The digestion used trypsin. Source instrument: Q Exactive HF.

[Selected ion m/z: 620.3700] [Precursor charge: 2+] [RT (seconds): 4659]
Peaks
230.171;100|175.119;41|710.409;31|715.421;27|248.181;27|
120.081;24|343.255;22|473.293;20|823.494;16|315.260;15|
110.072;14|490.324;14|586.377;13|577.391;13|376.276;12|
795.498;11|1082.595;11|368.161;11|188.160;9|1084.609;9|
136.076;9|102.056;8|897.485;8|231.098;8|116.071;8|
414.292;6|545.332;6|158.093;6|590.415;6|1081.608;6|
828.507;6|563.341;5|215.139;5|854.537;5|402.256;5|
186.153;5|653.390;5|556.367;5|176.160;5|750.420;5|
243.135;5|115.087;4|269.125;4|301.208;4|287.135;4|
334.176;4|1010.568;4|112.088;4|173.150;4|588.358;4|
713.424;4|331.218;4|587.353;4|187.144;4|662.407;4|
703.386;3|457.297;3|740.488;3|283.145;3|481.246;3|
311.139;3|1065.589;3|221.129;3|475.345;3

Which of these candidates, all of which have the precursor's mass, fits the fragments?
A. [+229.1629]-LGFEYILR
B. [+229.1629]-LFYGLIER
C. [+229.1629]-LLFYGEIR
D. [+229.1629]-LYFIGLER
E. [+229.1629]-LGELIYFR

[+229.1629]-LFYGLIER, candidate B.

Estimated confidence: very high
Explained peaks: 102.06 (imm(E)), 112.09 (imm(R-NH3)), 120.08 (imm(F)), 136.08 (imm(Y)), 158.09 (y1-NH3), 175.12 (y1), 230.17 (tag ion), 287.14 (y2-NH3), 315.26 (a1), 334.18 (YGL internal), 343.26 (b1), 368.16 (FYG internal), 481.25 (FYGL internal), 490.32 (b2), 587.35 (y5), 653.39 (b3), 710.41 (b4), 750.42 (y6), 795.50 (a5), 823.49 (b5), 897.49 (y7)